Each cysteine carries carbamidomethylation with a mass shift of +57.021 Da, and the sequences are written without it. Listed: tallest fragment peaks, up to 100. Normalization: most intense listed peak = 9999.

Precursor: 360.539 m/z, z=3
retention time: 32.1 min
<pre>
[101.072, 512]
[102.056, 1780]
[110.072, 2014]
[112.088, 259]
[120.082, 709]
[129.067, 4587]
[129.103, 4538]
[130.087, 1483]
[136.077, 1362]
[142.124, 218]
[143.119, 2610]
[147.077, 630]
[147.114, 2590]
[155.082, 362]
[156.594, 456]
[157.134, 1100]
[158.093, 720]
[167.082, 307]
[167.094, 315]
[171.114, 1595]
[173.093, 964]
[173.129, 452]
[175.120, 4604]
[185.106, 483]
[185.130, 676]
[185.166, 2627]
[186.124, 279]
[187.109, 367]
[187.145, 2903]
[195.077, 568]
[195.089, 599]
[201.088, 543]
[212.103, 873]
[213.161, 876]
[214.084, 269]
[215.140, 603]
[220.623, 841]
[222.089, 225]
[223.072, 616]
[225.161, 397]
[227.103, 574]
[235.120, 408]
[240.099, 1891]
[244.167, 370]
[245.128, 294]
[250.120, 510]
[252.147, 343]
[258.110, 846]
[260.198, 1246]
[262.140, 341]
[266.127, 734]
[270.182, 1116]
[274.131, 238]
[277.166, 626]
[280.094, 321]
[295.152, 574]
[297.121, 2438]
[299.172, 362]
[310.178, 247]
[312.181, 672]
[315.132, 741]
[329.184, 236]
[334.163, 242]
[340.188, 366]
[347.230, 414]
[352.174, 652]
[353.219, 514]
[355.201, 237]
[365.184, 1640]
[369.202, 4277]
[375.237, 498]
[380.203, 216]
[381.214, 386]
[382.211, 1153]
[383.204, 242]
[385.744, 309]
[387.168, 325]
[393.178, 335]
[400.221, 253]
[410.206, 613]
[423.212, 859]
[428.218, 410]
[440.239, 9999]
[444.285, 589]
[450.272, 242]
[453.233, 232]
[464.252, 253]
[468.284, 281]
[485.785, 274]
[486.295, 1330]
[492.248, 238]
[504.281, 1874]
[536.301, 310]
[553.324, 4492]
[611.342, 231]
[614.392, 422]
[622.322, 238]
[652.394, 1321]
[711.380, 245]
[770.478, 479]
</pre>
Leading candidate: EQGLVIAGHR [very high]
Mods: none | Calculated mass: 1078.5883 Da | Explained intensity: 60% | Bonds covered: 8 of 9 | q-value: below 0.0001 | Protein: Protein transport protein SEC61 subunit alpha (SEC61, Q9P8E3) | Protein positions: 396-405 | Taxon: Candida albicans | Precursor neutral mass: 1078.595 Da | Order taken from the database: E1-Q2
Annotated peaks:
y1: 175.12
y2: 312.18
y2(2+): 156.59
y3: 369.20
y3(2+): 185.11
y4: 440.24
y4(2+): 220.62
y5: 553.32
y5(2+): 277.17
y6: 652.39
b2: 258.11
b3: 315.13
b4: 428.22
y1-NH3: 158.09
y2-NH3: 295.15
y3-NH3: 352.17
y4-NH3: 423.21
y5-NH3: 536.30
b2-H2O: 240.10
b3-H2O: 297.12
b4-H2O: 410.21
a1: 102.06
a4: 400.22
AG internal: 129.07
GL-CO internal: 143.12
IA-CO internal: 157.13
GH-CO internal: 167.09
GL internal: 171.11
IA internal: 185.13
LV-CO internal: 185.17
GH internal: 195.09
LV internal: 213.16
AGH internal: 266.13
GLV internal: 270.18
QGL internal: 299.17
imm. Q: 101.07
imm. H: 110.07
imm. R-NH3: 112.09

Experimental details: Species sampled: Candida albicans. Recorded for this sample: material: isolated mitochondria; extract: FASP trypsin digest. The peptides come from proteins digested with trypsin. Instrument: LTQ Orbitrap Elite; fragmentation: HCD.